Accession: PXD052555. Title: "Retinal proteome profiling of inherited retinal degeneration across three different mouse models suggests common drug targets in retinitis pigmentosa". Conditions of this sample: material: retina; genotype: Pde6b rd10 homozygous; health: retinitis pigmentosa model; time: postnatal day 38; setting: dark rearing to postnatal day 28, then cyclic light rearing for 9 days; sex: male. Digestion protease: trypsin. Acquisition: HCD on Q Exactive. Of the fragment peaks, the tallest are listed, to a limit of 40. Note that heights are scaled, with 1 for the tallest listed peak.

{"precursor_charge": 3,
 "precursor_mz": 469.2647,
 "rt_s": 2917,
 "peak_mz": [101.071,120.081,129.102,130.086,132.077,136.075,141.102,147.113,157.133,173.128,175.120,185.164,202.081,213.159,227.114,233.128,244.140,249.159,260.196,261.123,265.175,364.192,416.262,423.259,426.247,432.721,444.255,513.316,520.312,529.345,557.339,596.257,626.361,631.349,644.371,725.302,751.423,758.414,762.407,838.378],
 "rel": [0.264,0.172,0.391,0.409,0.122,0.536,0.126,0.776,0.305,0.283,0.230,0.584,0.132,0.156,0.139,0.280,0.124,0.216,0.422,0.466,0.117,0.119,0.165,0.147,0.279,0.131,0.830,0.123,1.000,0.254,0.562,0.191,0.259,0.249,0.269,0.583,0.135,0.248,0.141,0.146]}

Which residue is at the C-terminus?
K = lysine.

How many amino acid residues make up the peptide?
12 residues.

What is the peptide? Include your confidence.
{"SRVTLSNQPYIK": 0.99}

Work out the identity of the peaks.
ion	m/z
y4	520.31
b4	444.26
y1	147.11
b5	557.34
immonium Y	136.08
internal PY	261.12
y2	260.20
y1-NH3	130.09
y1-H2O	129.10
internal PY-CO	233.13
b4-H2O	426.25
b6	644.37
immonium Q	101.07
b6-H2O	626.36
a5	529.35
y5-NH3	631.35
b7	758.41
a4	416.26
y3	423.26
y6	762.41
b2-NH3	227.11
internal SN	202.08
b2	244.14